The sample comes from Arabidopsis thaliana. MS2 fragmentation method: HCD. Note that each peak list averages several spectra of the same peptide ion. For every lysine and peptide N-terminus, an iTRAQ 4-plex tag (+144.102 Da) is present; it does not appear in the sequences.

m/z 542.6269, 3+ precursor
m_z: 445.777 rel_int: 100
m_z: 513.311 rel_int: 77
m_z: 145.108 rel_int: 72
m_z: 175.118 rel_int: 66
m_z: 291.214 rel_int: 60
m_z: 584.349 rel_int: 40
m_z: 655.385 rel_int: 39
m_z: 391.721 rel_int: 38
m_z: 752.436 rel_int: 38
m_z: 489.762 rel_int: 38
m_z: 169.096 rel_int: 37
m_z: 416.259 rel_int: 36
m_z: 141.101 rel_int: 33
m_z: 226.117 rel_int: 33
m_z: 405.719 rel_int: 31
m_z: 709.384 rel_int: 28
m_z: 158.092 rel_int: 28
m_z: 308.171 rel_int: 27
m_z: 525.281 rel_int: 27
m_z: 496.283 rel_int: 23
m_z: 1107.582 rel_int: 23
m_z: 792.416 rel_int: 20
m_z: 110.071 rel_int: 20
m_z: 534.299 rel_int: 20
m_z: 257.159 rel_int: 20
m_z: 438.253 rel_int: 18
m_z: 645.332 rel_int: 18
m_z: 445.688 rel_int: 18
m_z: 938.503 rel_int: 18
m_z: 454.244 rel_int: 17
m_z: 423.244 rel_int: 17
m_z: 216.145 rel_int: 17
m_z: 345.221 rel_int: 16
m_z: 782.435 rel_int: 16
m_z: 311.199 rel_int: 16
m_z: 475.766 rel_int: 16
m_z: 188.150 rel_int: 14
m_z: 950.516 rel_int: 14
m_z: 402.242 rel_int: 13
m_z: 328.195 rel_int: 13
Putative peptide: AM(+15.99)RPGGGSPAAPAGLR (99%)
Molecular formula: C65[13C]3H116N23[15N]O20S
Protein's organism: Arabidopsis thaliana
Residues the ladder does not order: M2-R3, P4-S8, G14-L15
What each peak is:
y5: 513.31
whole tag: 145.11
y1: 175.12
y6: 584.35
y7: 655.39
y8: 752.44
y4: 416.26
int. PAG: 226.12
y1-17: 158.09
y5-17: 496.28
y13: 1107.58
y5^2: 257.16
b1: 216.15
y3: 345.22
a1: 188.15
y7^2: 328.20